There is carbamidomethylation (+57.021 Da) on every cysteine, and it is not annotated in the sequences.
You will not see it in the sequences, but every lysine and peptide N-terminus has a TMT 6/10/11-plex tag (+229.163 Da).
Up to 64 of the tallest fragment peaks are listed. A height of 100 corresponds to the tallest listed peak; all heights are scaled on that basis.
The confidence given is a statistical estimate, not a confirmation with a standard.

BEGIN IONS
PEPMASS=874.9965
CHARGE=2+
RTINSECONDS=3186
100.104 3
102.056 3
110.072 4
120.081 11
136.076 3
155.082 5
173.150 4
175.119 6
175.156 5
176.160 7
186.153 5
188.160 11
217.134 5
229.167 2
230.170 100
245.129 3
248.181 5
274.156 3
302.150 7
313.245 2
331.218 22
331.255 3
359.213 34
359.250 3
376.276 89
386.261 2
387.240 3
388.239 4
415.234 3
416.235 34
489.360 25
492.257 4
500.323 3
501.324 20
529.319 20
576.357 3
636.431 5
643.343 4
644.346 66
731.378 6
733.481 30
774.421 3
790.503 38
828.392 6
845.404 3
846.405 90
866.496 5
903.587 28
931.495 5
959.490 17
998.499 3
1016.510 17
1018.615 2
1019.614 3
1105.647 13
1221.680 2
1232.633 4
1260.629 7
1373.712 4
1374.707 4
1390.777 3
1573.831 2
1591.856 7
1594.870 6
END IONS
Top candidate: EGIDSDIGPFIK
Assignment confidence: 99%
Also possible: nothing close
Modifications: only the fixed ones
Chemical formula: C74[13C]8H131N15[15N]2O24
Calculated mass: 1747.9762 Da
Precursor error: +1.3 ppm
Share of listed intensity explained: 87%
Backbone bonds with an ion: 11 of 11
Protein match: Tyrosine-protein kinase JAK1 (Jak1, P52332)
Location: 724-735
Taxon: Mus musculus
Precursor neutral mass: 1747.978 Da
Peak assignments: {"whole tag": 230.17, "b6": 846.41, "y1": 376.28, "b4": 644.35, "y5": 790.50, "b1": 359.21, "b2": 416.24, "y4": 733.48, "y6": 903.59, "y2": 489.36, "a1": 331.22, "a3": 501.32, "b3": 529.32, "b8": 1016.51, "b7": 959.49, "y8": 1105.65, "imm. F": 120.08, "GPF internal": 302.15, "b10": 1260.63, "b6-H2O": 828.39, "b5": 731.38, "PF-CO internal": 217.13, "a7": 931.50, "GP internal": 155.08, "y3": 636.43, "b11 M+1": 1374.71, "b11": 1373.71, "a2": 388.24, "a10": 1232.63, "PF internal": 245.13, "y1-NH3": 359.25, "IGPF internal": 415.23, "y11": 1390.78, "y7 M+1": 1019.61, "b8-H2O": 998.50, "imm. E": 102.06, "y7": 1018.62}

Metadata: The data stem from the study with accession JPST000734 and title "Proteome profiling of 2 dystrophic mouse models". The sample was taken from Mus musculus. Sample conditions: strain: C57BL/6 background; material: tibialis anterior muscle; health: mixed: healthy and Duchenne muscular dystrophy models; multiplexed genotypes: wild type, mdx, mdx52 (3 mice each); fraction: IEF fraction 18. Peptides were produced with trypsin as the protease. MS/MS on Q Exactive, fragmentation by HCD.